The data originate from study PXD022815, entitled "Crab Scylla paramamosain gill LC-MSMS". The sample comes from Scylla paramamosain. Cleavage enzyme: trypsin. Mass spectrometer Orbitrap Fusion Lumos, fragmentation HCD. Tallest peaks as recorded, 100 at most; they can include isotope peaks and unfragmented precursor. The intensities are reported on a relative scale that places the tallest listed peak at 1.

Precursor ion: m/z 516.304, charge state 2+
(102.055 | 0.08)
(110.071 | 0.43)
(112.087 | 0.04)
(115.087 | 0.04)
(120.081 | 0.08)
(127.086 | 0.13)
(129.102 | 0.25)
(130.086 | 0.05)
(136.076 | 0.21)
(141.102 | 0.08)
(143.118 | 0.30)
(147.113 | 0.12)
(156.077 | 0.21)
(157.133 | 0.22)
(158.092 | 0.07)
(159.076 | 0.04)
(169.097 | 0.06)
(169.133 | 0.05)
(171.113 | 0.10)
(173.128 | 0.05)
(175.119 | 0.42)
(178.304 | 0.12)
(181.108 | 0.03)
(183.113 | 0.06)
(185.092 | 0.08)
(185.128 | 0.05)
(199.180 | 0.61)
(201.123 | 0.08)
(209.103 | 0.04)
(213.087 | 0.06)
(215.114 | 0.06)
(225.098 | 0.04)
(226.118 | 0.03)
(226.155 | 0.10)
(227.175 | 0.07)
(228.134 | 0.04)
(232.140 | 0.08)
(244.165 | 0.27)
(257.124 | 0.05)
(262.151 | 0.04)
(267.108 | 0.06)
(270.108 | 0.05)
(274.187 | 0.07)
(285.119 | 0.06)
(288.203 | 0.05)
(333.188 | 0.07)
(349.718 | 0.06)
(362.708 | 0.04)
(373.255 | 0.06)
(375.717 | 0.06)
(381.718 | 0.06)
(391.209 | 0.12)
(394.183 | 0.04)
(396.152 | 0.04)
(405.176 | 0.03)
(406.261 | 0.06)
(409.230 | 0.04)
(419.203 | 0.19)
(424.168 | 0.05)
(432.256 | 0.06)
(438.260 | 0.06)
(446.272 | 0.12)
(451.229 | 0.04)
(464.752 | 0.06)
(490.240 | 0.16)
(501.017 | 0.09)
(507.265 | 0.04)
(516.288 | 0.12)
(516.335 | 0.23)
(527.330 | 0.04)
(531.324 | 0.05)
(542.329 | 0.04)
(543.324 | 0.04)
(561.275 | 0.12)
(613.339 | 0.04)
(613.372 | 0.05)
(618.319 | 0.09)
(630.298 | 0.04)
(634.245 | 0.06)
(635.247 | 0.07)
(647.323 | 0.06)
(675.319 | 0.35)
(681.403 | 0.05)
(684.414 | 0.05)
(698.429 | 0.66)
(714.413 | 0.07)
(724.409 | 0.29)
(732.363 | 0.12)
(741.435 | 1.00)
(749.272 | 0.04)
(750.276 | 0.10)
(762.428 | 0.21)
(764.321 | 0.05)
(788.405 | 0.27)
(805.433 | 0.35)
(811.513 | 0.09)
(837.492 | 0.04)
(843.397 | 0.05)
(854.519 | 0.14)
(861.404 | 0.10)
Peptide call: IIGGM[Oxidation]K[Carbamyl]VVR
Chance of being right: 40%
Measured neutral mass: 1030.593 Da
Annotation:
| m/z | ion |
|---|---|
| 112.087 | imm(R-NH3) |
| 158.092 | y1-NH3 |
| 175.119 | y1 |
| 199.180 | a2 |
| 227.175 | b2 |
| 274.187 | y2 |
| 373.255 | y3 |
| 527.330 | y4-NH3 |
| 684.414 | y6-CH4SO |
| 741.435 | y7-CH4SO |
| 788.405 | y7-NH3 |
| 805.433 | y7 |
| 854.519 | y8-CH4SO |